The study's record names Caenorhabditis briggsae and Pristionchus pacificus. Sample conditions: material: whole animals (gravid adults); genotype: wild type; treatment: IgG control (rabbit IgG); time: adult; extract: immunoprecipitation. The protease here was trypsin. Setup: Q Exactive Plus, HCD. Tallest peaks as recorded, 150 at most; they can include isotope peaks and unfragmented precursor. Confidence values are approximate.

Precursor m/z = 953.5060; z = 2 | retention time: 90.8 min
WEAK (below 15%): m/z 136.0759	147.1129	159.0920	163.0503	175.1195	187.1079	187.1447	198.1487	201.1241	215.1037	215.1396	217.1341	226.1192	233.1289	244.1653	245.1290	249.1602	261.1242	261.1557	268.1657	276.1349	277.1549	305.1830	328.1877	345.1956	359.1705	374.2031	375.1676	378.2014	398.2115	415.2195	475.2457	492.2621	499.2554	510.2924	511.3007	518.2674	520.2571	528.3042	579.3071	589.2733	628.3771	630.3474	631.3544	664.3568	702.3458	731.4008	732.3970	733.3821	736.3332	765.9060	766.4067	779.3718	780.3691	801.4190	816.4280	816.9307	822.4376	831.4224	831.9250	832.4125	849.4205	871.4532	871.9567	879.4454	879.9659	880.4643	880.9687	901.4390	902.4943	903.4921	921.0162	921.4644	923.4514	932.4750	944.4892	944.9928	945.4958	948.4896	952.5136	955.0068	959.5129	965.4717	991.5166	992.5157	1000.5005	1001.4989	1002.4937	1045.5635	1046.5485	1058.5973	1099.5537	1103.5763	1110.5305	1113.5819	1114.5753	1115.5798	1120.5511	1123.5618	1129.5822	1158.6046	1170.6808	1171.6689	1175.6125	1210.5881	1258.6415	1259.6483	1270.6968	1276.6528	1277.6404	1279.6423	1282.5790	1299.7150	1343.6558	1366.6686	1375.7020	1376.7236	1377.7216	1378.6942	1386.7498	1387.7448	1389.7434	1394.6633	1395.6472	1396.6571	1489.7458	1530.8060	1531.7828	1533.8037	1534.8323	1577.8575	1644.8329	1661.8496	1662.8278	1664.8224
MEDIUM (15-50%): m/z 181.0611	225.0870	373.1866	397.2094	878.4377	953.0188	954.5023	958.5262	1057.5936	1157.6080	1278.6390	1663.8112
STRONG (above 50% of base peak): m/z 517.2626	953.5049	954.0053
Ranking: {"FPQFSEIVKITLPDGSQ": 0.99}
PTMs: none; Molecular formula: C88H136N20O27; Mass error: +4.8 ppm; Backbone bonds with an ion: 8 of 16; Observed mass: 1904.997 Da
Peak identities:
958.5262: y9
1057.5936: y10 +V
1170.6808: y11 +I
1299.7150: y12 +E
1386.7498: y13 +S
1533.8037: y14 +F
1661.8496: y15 +Q
879.9659: y16++ +P
245.1290: b2 +FP
373.1866: b3 +Q
520.2571: b4 +F
736.3332: b6 +SE
849.4205: b7 +I
948.4896: b8 +V
1644.8329: y15-NH3
822.4376: y15-H2O++
589.2733: b5-H2O
831.4224: b7-H2O
1171.6689: b10-H2O
871.4532: b16-H2O++
217.1341: a2
345.1956: a3
492.2621: a4
944.4892: precursor-H2O++
944.9928: precursor-NH3++
953.5049: precursor++
702.3458: internal PQFSEI
871.9567: b16-H2O++ isotope
880.4643: y16++ isotope
880.9687: y16++ 2nd isotope
945.4958: precursor-NH3++ isotope
954.0053: precursor++ isotope
954.5023: precursor++ 2nd isotope
955.0068: precursor++ 3rd isotope
1058.5973: y10 isotope
1387.7448: y13 isotope